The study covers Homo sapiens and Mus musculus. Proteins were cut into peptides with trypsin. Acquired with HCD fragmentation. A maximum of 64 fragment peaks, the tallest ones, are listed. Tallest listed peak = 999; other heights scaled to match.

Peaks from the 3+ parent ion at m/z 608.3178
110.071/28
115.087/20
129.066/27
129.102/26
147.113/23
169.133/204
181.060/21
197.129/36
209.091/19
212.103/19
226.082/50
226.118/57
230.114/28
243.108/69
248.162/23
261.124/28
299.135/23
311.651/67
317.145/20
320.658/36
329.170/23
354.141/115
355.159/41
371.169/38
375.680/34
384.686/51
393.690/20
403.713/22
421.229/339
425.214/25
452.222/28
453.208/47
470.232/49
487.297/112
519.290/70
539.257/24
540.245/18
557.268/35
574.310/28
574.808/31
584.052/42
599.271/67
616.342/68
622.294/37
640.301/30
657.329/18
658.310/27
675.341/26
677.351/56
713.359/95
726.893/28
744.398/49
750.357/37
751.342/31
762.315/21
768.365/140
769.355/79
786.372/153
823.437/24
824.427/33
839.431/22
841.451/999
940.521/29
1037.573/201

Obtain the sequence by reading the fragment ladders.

Converting the precursor at m/z 608.3178 (3+) to neutral mass gives 1821.932 Da.

Here is the y series, read from the C-terminus and starting from water plus a proton (19.018):
y1 147.113: +128.095 = K
y? 487.297: +340.184 = a gap, left open
y? 616.342: +129.045 = E
y? 744.398: +128.056 = Q
y? 841.451: +97.053 = P
y? 940.521: +99.070 = V
y? 1037.573: +97.052 = P
From the last y ion to the intact peptide (MH+): 785.37 = a gap, left open

b ladder, read from the N-terminal end, beginning with a proton (1.007):
b2 243.108: +242.101 = a gap that fits N + Q (order open)
b3 371.169: +128.061 = Q
b4 470.232: +99.063 = V
b5 557.268: +87.036 = S
b6 658.310: +101.042 = T
b7 786.372: +128.062 = Q

Together the steps give (242.101 Da)QVSTQPVPQE(340.184 Da)K, with each open stretch written as its mass.

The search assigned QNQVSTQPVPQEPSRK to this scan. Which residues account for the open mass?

The gap of 242.101 is QN, calculated 242.102.
The gap of 340.184 is PSR, calculated 340.186.
Peptide mass: 1821.933 Da (calculated).

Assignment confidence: 99%
Assignments:
  147.113 y1
  487.297 y4
  616.342 y5
  744.398 y6
  841.451 y7
  421.229 y7²⁺
  940.521 y8
  1037.573 y9
  519.290 y9²⁺
  677.351 y12²⁺
  726.893 y13²⁺
  243.108 b2
  371.169 b3
  470.232 b4
  557.268 b5
  658.310 b6
  786.372 b7
  129.102 y1-H2O
  823.437 y7-H2O
  824.427 y7-NH3
  574.310 y10-H2O²⁺
  574.808 y10-NH3²⁺
  839.431 y15-NH3²⁺
  226.082 b2-NH3
  354.141 b3-NH3
  452.222 b4-H2O
  453.208 b4-NH3
  539.257 b5-H2O
  540.245 b5-NH3
  640.301 b6-H2O
  768.365 b7-H2O
  769.355 b7-NH3
  169.133 int. PV-CO
  197.129 int. PV
  212.103 int. TQ-H2O
  226.118 int. QP
  230.114 int. TQ
  299.135 int. STQ-H2O
  317.145 int. STQ
  355.159 int. PQE